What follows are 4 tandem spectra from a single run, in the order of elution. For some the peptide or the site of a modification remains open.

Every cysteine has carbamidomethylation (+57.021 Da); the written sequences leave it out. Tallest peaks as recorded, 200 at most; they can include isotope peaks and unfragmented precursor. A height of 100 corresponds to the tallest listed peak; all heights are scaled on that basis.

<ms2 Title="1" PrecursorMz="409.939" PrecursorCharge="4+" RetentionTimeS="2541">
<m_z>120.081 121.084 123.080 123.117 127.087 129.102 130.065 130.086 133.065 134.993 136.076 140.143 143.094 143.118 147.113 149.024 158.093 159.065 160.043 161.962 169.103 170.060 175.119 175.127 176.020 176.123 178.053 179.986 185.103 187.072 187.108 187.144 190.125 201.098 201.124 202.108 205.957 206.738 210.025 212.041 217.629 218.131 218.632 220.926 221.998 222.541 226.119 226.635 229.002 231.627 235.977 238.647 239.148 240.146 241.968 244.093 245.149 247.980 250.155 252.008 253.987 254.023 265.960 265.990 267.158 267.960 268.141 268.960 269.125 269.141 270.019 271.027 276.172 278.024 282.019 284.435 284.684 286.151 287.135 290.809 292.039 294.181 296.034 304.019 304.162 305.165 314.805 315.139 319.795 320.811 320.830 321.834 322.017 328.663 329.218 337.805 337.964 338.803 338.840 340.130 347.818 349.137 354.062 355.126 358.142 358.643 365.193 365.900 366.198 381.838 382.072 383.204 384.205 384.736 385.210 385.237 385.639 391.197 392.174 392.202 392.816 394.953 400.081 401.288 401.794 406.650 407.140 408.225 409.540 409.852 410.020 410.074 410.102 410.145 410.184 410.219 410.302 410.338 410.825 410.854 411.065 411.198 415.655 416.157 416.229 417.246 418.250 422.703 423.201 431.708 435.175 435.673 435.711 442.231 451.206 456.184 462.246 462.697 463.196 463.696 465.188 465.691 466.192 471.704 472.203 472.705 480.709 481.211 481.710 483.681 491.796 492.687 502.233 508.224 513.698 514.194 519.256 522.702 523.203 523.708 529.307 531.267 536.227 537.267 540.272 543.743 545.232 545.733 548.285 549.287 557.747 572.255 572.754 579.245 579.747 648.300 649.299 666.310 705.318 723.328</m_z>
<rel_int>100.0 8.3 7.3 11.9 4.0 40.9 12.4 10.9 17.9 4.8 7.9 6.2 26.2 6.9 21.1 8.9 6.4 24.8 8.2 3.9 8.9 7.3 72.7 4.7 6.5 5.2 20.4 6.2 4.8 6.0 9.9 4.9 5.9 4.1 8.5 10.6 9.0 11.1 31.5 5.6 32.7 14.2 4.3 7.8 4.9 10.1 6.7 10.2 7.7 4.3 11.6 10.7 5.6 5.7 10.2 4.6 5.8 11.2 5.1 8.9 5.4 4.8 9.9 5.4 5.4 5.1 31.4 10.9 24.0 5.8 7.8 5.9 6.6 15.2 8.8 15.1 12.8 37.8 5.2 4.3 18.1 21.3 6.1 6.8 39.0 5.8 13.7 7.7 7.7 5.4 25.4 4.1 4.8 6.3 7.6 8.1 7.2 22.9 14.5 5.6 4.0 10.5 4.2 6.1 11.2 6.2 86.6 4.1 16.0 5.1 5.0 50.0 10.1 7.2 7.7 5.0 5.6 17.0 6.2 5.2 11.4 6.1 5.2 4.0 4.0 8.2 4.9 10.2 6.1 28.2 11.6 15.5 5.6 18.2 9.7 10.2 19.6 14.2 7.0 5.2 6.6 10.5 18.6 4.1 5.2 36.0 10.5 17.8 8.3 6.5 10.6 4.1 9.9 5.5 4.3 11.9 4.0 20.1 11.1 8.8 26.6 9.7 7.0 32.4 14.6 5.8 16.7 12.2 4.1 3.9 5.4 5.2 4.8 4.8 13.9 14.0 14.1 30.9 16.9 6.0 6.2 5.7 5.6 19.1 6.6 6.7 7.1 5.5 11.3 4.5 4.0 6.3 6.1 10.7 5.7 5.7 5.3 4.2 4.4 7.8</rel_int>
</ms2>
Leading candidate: ERPPLDVDEMLER with a calcium ion in place of two protons (+37.947 Da); the site is not settled
Posterior probability: 0.90
Alternative assignments: n/a
Protein: NACHT, LRR and PYD domains-containing protein 2 (NLRP2, Q9NX02)
Residues: 114-126
Protein's organism: Homo sapiens
Observed mass: 1635.727 Da
Identified fragments: 158.093 is y1-NH3; 175.119 is y1; 176.123 is y1 isotope; 231.627 is b4-H2O++; 268.141 is b2-H2O; 269.125 is b2-NH3; 269.141 is b2-H2O isotope; 286.151 is b2; 287.135 is y2-NH3; 304.162 is y2; 305.165 is y2 isotope; 349.137 is y5-H2O++; 358.142 is y5++; 358.643 is y5++ isotope; 365.193 is b3-H2O; 366.198 is b3-H2O isotope; 383.204 is b3; 384.205 is b3 isotope; 406.650 is y6-H2O++; 407.140 is y6-NH3++; 415.655 is y6++; 416.157 is y6++ isotope; 417.246 is y3; 418.250 is y3 isotope; 456.184 is y7-H2O++; 462.246 is b4-H2O; 465.188 is y7++; 465.691 is y7++ isotope; 466.192 is y7++ 2nd isotope; 513.698 is y8-H2O++; 514.194 is y8-NH3++; 522.702 is y8++; 523.203 is y8++ isotope; 523.708 is y8++ 2nd isotope; 536.227 is b9-H2O++; 545.232 is b9++; 545.733 is b9++ isotope; 548.285 is y4; 549.287 is y4 isotope; 579.245 is y9++; 579.747 is y9++ isotope

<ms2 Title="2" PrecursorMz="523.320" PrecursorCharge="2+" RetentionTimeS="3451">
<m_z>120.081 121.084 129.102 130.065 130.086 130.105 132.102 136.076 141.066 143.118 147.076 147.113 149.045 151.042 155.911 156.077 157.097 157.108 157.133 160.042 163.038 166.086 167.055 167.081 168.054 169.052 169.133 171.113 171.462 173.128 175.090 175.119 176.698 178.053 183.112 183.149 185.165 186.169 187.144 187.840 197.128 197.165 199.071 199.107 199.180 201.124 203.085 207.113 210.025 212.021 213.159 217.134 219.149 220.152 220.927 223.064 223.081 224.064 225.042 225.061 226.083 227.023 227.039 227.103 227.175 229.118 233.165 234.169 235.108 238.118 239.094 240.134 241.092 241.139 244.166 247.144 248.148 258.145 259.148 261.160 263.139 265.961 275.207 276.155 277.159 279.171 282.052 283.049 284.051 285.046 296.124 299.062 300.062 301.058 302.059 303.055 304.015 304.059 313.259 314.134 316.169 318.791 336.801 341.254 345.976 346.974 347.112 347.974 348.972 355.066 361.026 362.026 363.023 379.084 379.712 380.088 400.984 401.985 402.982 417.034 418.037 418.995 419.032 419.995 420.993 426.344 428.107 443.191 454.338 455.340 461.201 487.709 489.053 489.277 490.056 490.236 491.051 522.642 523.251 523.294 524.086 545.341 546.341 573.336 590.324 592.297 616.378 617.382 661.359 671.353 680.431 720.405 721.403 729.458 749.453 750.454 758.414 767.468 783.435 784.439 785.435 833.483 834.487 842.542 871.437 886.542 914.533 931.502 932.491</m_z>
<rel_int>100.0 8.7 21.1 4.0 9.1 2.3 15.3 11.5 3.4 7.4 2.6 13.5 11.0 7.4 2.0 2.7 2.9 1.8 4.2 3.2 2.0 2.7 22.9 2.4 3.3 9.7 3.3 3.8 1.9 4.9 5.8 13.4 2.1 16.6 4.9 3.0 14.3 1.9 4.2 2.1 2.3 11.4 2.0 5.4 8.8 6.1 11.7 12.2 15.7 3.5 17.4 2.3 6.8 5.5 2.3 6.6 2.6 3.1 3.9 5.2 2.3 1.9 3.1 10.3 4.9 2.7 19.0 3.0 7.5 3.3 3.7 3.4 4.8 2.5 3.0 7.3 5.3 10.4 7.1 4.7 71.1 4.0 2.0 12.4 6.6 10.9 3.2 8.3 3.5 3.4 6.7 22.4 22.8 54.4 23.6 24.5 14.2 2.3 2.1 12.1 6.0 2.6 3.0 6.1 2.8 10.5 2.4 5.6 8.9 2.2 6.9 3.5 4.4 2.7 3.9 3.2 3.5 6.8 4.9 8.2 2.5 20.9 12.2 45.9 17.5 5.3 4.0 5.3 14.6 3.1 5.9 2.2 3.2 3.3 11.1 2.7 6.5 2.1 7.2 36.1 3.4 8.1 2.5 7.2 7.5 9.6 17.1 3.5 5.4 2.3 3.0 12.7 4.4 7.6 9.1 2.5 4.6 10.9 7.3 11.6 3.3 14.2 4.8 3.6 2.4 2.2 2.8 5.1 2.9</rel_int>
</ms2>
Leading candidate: KVLLPESFL
Posterior probability: 0.45
Alternative assignments: n/a
Observed mass: 1044.625 Da
Identified fragments: 120.081 is Imm-F; 121.084 is Imm-F isotope; 132.102 is y1; 261.160 is y2-H2O; 279.171 is y2; 313.259 is a3; 341.254 is b3; 426.344 is a4; 454.338 is b4; 455.340 is b4 isotope; 592.297 is y5; 680.431 is b6; 749.453 is b7-H2O; 750.454 is b7-H2O isotope; 767.468 is b7; 886.542 is a8; 914.533 is b8

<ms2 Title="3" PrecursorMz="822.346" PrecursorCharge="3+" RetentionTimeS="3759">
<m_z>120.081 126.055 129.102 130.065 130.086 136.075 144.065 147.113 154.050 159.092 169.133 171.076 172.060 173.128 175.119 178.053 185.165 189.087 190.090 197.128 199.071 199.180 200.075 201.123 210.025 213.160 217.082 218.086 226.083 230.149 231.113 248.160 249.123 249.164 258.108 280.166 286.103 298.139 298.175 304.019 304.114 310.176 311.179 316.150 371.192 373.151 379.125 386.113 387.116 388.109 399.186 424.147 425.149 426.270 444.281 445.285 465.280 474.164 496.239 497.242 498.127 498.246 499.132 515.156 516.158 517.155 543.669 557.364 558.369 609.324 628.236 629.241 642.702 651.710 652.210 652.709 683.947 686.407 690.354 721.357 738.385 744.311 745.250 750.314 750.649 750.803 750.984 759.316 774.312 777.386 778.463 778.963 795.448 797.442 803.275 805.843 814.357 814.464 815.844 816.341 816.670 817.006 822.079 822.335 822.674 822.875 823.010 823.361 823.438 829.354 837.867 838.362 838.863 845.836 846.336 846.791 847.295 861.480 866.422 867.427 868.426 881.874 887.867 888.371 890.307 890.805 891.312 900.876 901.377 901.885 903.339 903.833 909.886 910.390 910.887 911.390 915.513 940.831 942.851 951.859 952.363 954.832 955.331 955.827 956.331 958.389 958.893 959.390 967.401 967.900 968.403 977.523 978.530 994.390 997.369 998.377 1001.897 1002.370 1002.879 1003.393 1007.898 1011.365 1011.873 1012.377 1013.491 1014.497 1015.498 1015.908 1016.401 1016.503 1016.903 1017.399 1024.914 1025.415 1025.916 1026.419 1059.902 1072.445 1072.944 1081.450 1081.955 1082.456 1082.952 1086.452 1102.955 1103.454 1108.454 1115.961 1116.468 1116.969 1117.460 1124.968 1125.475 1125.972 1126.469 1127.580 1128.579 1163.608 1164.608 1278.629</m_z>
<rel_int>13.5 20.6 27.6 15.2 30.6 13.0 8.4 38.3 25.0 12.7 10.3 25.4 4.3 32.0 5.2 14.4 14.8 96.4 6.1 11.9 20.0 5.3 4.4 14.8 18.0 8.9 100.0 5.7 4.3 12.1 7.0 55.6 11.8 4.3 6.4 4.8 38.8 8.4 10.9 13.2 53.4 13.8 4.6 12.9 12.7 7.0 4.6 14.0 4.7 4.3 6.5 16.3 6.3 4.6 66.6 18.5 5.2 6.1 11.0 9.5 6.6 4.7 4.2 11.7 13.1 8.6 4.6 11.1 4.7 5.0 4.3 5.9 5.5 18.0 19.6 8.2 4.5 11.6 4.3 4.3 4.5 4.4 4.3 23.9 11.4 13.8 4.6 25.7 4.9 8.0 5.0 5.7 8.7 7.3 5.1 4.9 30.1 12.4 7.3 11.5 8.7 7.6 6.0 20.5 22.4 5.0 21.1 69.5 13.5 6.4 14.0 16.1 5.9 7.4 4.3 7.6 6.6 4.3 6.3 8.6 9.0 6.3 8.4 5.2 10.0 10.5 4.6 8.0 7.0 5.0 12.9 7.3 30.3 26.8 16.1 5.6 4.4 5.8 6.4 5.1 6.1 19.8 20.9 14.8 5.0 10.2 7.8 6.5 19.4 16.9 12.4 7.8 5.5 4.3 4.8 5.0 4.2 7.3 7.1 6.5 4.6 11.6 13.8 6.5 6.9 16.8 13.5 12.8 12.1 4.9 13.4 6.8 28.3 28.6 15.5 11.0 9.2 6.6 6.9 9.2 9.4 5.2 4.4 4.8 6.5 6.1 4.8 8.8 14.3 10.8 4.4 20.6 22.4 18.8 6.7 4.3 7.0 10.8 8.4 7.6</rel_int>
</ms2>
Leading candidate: unidentified
Observed mass: 2464.016 Da

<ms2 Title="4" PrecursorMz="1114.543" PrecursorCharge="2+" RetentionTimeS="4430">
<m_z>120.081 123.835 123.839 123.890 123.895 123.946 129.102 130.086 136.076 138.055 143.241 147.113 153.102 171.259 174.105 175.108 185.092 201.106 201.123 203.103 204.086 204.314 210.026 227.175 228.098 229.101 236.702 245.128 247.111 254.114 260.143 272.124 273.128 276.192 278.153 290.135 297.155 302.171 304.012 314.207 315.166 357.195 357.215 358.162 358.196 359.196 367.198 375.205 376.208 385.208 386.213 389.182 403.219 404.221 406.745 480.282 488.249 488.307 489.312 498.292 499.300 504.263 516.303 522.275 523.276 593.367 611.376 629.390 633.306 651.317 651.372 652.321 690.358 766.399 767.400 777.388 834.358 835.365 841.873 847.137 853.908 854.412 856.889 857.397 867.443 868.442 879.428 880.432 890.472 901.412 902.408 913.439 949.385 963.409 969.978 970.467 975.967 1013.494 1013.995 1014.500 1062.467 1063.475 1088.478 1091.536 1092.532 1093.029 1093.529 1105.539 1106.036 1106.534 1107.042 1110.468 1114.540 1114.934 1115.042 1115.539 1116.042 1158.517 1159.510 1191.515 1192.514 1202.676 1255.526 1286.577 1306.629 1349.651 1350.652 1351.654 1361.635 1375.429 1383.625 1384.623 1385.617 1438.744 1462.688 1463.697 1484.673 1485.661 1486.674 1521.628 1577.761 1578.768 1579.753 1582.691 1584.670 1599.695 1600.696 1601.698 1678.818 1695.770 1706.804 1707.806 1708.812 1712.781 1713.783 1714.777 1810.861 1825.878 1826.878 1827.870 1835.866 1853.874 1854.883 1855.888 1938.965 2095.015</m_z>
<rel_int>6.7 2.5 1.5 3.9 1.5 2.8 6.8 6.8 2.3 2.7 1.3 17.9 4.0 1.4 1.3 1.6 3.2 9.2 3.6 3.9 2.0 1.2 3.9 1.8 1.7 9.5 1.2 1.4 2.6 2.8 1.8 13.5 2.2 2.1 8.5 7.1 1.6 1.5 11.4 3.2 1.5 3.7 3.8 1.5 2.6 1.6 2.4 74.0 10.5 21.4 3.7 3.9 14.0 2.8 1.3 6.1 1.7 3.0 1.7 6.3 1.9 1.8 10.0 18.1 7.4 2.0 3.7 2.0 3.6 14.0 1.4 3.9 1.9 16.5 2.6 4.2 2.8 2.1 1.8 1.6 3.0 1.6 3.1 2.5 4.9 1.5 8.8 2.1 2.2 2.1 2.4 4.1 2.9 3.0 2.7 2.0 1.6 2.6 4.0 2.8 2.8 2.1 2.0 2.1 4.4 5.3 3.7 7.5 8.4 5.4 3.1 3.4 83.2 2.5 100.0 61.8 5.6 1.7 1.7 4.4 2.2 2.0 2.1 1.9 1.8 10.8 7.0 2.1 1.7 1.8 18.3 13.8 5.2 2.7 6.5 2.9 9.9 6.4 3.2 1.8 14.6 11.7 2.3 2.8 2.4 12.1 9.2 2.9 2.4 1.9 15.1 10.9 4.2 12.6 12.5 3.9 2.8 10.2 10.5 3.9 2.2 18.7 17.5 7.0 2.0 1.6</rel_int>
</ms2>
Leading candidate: TTSLILDTPQAADLDEFPMK, carrying a sodium ion in place of a proton (+21.982 Da) at an undetermined site
Posterior probability: 0.90
Alternative assignments: n/a
Protein: Inactive protein-arginine deiminase type-6 (PADI6, Q6TGC4)
Residues: 372-391
Protein's organism: Homo sapiens
Observed mass: 2227.071 Da
Identified fragments: 120.081 is Imm-F; 129.102 is y1-H2O; 130.086 is y1-NH3; 147.113 is y1; 175.108 is a2; 185.092 is b2-H2O; 201.106 is int PM-CO; 201.123 is int SL; 203.103 is b2; 227.175 is int LI; 229.101 is int PM; 245.128 is int FP; 260.143 is y2-H2O; 272.124 is b3-H2O; 273.128 is b3-H2O isotope; 278.153 is y2; 290.135 is b3; 297.155 is int PQA; 302.171 is int TSL; 314.207 is int SLI; 357.195 is y3-H2O; 358.162 is int LDE; 375.205 is y3; 376.208 is y3 isotope; 385.208 is b4-H2O; 386.213 is b4-H2O isotope; 403.219 is b4; 404.221 is b4 isotope; 488.307 is a5; 489.312 is a5 isotope; 498.292 is b5-H2O; 499.300 is b5-H2O isotope; 504.263 is y4-H2O; 516.303 is b5; 522.275 is y4; 523.276 is y4 isotope; 611.376 is b6-H2O; 629.390 is b6; 633.306 is y5-H2O; 651.317 is y5; 652.321 is y5 isotope; 856.889 is y15++; 857.397 is y15++ isotope; 879.428 is y7; 880.432 is y7 isotope; 913.439 is y16++; 969.978 is y17++; 1013.494 is y18++; 1013.995 is y18++ isotope; 1014.500 is y18++ 2nd isotope; 1105.539 is p-H2O++; 1106.036 is p-H2O++ isotope; 1106.534 is p-H2O++ 2nd isotope; 1107.042 is p-H2O++ 3rd isotope; 1114.540 is p++; 1115.042 is p++ isotope; 1115.539 is p++ 2nd isotope; 1116.042 is p++ 3rd isotope; 1158.517 is y10; 1286.577 is y11; 1349.651 is b13; 1350.652 is b13 isotope; 1351.654 is b13 2nd isotope; 1383.625 is y12; 1384.623 is y12 isotope; 1385.617 is y12 2nd isotope; 1484.673 is y13; 1577.761 is b15; 1578.768 is b15 isotope; 1599.695 is y14; 1600.696 is y14 isotope; 1601.698 is y14 2nd isotope; 1678.818 is a16; 1695.770 is y15-NH3; 1706.804 is b16; 1707.806 is b16 isotope; 1708.812 is b16 2nd isotope; 1712.781 is y15; 1713.783 is y15 isotope; 1714.777 is y15 2nd isotope; 1825.878 is y16; 1826.878 is y16 isotope; 1827.870 is y16 2nd isotope; 1835.866 is b17-H2O; 1853.874 is b17; 1854.883 is b17 isotope; 1855.888 is b17 2nd isotope; 1938.965 is y17

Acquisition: The sample analysed here came from Homo sapiens. Single-cell label-free proteomics compared human oocytes at the germinal vesicle (immature) stage with metaphase II oocytes matured in vitro or in vivo, to describe protein changes during maturation and heterogeneity of in vitro matured oocytes. Several oocytes were often taken from the same donor. Sample details: material: oocyte (single cell); time: germinal vesicle stage; treatment: none (immature). The peptides result from digestion with trypsin. Which instrument and fragmentation? Q Exactive HF and HCD.